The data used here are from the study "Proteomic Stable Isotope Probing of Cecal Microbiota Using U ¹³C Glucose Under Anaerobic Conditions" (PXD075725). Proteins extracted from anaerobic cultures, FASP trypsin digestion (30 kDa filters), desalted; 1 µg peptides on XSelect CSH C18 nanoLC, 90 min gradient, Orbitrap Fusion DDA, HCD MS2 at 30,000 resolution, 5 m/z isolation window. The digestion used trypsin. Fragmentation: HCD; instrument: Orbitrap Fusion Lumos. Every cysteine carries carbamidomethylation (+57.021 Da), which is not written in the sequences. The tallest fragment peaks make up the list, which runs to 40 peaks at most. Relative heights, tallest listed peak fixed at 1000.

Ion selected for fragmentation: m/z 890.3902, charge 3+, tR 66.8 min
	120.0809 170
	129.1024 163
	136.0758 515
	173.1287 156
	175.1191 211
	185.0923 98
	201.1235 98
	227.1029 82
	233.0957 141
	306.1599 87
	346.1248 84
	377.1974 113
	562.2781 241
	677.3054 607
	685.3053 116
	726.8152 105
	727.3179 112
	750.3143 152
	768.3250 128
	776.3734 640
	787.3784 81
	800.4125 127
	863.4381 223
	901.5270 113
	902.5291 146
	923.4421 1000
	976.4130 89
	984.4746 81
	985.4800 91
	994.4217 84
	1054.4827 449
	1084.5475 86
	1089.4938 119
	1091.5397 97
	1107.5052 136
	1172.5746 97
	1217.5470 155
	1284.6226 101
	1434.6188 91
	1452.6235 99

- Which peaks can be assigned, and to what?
  175.1191 is y1 | 306.1599 is y2 | 377.1974 is y3 | 562.2781 is y5 | 677.3054 is y6 | 776.3734 is y7 | 923.4421 is y8 | 1054.4827 is y9 | 1217.5470 is y10 | 768.3250 is b6 | 994.4217 is b8 | 1107.5052 is b9 | 1452.6235 is b12 | 726.8152 is b12++ | 750.3143 is b6-H2O | 976.4130 is b8-H2O | 1089.4938 is b9-H2O | 1434.6188 is b12-H2O | 233.0957 is a2 | 227.1029 is PE internal | 346.1248 is ETD internal | 685.3053 is PEIETD internal | 120.0809 is Imm-F | 136.0758 is Imm-Y | 727.3179 is b12++ 13C

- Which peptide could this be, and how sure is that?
  EMESKYPEIETDYMFVDNAAMR
Assignment confidence: 99%